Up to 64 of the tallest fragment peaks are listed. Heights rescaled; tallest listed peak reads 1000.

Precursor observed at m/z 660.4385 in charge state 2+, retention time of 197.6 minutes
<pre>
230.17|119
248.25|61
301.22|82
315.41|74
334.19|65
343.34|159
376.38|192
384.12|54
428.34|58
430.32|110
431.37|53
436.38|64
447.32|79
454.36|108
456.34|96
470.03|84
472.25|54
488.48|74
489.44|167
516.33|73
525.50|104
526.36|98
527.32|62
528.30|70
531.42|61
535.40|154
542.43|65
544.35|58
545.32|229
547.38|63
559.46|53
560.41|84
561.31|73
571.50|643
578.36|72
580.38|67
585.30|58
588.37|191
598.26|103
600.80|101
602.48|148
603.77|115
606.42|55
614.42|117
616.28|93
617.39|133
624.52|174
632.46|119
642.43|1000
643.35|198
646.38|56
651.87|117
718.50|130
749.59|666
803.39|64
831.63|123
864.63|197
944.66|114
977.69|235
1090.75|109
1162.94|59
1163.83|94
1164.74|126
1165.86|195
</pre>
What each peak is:
| m/z | ion |
|---|---|
| 315.41 | a1+ |
| 343.34 | b1+ |
| 376.38 | y1+ |
| 428.34 | a2+ |
| 456.34 | b2+ |
| 489.44 | y2+ |
| 571.50 | b3+ |
| 602.48 | y3+ |
| 718.50 | b4+ |
| 749.59 | y4+ |
| 831.63 | b5+ |
| 864.63 | y5+ |
| 944.66 | b6+ |
| 977.69 | y6+ |
Peptide matches:
1. (tmt)-LLDFILK(tmt)	0.75
2. (tmt)-IIDFIIK(tmt)	0.25
I/L variants: identical fragment masses.
Precursor neutral mass: 1318.862 Da

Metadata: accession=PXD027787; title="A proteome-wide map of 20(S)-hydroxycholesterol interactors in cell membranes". The biological source of the sample is Mus musculus. Sample details: strain: NIH3T3; material: cell lysate; extract: biotinylated 20(S)-hydroxycholesterol probe pulldown; method: TMT10plex labelling, real-time search. Enzyme used for proteolysis: trypsin. Fragmentation by CID. MS2 resolution: low (0.5 m/z tolerance).